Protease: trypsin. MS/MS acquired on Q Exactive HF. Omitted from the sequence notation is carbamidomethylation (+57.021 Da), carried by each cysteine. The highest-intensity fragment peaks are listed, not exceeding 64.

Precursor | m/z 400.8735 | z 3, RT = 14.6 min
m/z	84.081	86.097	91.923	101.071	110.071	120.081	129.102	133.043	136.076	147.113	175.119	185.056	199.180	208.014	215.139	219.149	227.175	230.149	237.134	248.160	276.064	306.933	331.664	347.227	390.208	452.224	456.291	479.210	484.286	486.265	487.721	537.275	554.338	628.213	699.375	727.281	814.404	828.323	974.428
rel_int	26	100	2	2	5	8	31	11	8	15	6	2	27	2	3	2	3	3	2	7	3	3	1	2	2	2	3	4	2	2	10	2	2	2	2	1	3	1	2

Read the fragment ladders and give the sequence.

Given a precursor m/z of 400.8735 and a charge of 3+, the neutral mass equals 1199.599 Da.

Start at 19.018 (water plus a proton) and follow the y series from the C-terminus:
y1 147.113: +128.095 = K
y2 248.160: +101.047 = T
y3 347.227: +99.067 = V
y4 484.286: +137.059 = H
y6 699.375: +215.089 = a gap that may be N + T, or Q + S (this step gives no order)
y7 814.404: +115.029 = D
y8 974.428: +160.024 = C(+57.02)
Whole peptide (MH+) minus the last y ion: 226.18 = maybe L/I + L/I

Reading, N- to C-terminus: [226.18 Da]CD[215.089 Da]HVTK (unresolved stretches are given as masses).

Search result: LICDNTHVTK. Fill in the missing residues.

The gap of 226.18 is LI, calculated 226.168.
The gap of 215.089 is NT, calculated 215.091.
The peptide's calculated mass is 1199.597 Da.

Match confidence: 99%
What each peak is:
m/z 147.113: y1
m/z 248.160: y2
m/z 347.227: y3
m/z 484.286: y4
m/z 699.375: y6
m/z 814.404: y7
m/z 974.428: y8
m/z 487.721: y8^2
m/z 227.175: b2
m/z 129.102: y1-H2O
m/z 230.149: y2-H2O
m/z 479.210: y8-NH3^2
m/z 199.180: a2
m/z 237.134: int HV
m/z 276.064: int CD
m/z 452.224: int NTHV
m/z 84.081: Imm-K-NH3
m/z 86.097: Imm-L/I
m/z 110.071: Imm-H
m/z 133.043: Imm-C(cam)